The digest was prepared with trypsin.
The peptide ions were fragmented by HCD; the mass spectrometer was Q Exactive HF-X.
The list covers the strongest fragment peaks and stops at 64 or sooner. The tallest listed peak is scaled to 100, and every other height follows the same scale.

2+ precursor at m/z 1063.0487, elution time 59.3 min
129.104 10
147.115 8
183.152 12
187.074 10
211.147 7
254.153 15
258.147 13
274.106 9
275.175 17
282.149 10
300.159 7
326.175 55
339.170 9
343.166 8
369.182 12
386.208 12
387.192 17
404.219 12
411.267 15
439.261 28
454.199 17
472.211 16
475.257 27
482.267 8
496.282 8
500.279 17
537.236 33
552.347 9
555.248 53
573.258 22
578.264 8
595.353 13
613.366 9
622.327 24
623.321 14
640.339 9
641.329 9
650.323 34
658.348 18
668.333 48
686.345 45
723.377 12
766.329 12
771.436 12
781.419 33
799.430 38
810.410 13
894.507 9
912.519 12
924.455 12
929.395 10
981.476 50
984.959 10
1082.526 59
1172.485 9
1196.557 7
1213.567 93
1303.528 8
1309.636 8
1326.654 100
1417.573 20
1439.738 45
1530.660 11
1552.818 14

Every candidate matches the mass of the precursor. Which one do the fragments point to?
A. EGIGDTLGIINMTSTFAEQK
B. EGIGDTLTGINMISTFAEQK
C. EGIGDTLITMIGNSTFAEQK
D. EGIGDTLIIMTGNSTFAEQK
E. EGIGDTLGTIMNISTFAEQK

D = EGIGDTLIIMTGNSTFAEQK.

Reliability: fairly confident
Fragment assignments:
* 147.12 = y(1) +K
* 275.18 = y(2) +Q
* 404.22 = y(3) +E
* 475.26 = y(4) +A
* 622.33 = y(5) +F
* 723.38 = y(6) +T
* 810.41 = y(7) +S
* 924.46 = y(8) +N
* 981.48 = y(9) +G
* 1082.53 = y(10) +T
* 1213.57 = y(11) +M
* 1326.65 = y(12) +I
* 1439.74 = y(13) +I
* 1552.82 = y(14) +L
* 187.07 = b(2) +EG
* 300.16 = b(3) +I
* 472.21 = b(5) +GD
* 573.26 = b(6) +T
* 686.35 = b(7) +L
* 799.43 = b(8) +I
* 912.52 = b(9) +I
* 129.10 = y(1)-H2O
* 258.15 = y(2)-NH3
* 386.21 = y(3)-H2O
* 387.19 = y(3)-NH3
* 1309.64 = y(12)-NH3
* 282.15 = b(3)-H2O
* 339.17 = b(4)-H2O
* 454.20 = b(5)-H2O
* 555.25 = b(6)-H2O
* 668.33 = b(7)-H2O
* 781.42 = b(8)-H2O
* 894.51 = b(9)-H2O
* 658.35 = a(7)
* 771.44 = a(8)
* 274.11 = internal-GDT
* 343.17 = internal-GIGD